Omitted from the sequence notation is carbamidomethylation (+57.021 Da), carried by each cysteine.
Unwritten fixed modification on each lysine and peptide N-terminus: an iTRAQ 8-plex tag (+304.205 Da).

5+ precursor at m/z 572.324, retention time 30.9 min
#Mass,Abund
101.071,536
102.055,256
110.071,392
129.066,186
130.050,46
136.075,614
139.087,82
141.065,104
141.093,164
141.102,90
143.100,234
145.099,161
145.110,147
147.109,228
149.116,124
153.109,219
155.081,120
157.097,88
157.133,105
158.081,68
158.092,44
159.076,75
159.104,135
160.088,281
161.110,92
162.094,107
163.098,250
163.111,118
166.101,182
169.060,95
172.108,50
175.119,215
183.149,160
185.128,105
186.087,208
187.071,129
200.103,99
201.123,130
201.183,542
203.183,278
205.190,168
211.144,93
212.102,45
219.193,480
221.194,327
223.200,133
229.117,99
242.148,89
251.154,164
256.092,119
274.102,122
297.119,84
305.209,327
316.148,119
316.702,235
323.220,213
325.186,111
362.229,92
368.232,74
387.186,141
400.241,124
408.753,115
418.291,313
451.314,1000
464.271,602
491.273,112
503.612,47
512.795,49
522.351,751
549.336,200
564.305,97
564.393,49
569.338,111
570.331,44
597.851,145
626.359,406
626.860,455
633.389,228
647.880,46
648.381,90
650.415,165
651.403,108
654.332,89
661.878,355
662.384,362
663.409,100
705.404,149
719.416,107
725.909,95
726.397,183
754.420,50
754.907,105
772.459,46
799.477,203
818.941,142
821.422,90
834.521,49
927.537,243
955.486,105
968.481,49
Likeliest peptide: IMIHQPLGGAQ(+0.98)GQASDIAIQAK isolated at M+1 90%
Mods: deamidation on Q11
Chemical formula: C111[13C]14H210N34[15N]2O37S
Calculated monoisotopic mass: 2855.5789 Da
Share of listed intensity explained: 46%
Bond coverage: 17 of 21
Species: Microcystis aeruginosa
Observed mass: 2856.584 Da (M+1 peak)
Stretches of unproven order: I3-H4, A14-D16, A18-I19
Annotation:
- 101.071: imm. Q
- 110.071: imm. H
- 186.087: int(GGA)
- 256.092: int(ASD-18)
- 274.102: int(ASD)
- 305.209: tag ion
- 316.148: int(SDI)
- 325.186: int(PLGG)
- 387.186: int(ASDI)
- 400.241: b_4^2+
- 418.291: b_1
- 451.314: y_1
- 464.271: b_5^2+
- 512.795: b_6^2+
- 522.351: y_2
- 549.336: b_2
- 569.338: b_7^2+
- 597.851: b_8^2+
- 626.359: b_9^2+
- 626.860: b_9^2+ 13C
- 633.389: y_3-17
- 650.415: y_3
- 661.878: b_10^2+
- 662.384: b_10^2+ 13C
- 726.397: b_11^2+
- 754.907: b_12^2+
- 799.477: b_4
- 818.941: b_13^2+
- 834.521: y_5
- 927.537: b_5
- 955.486: b_16^2+

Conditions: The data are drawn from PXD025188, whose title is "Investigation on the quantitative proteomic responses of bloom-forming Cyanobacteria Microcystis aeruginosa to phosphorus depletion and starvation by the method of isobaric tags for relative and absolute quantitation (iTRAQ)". Sample source (organism): Microcystis aeruginosa. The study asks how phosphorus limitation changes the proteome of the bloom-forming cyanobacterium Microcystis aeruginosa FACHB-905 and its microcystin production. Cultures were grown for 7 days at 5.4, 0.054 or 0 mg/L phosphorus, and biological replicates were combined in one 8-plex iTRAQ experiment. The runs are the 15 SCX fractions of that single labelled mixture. Recorded for this sample: strain: FACHB-905; material: cells; medium: BG-11 with varied phosphorus; time: 7 days; mixed conditions: phosphorus 5.4 mg/L (2 replicates), 0.054 mg/L (3 replicates), 0 mg/L (3 replicates); fraction: SCX fraction 10. The proteins had been digested by trypsin. The spectra come from Q Exactive HF, and fragmentation was by HCD.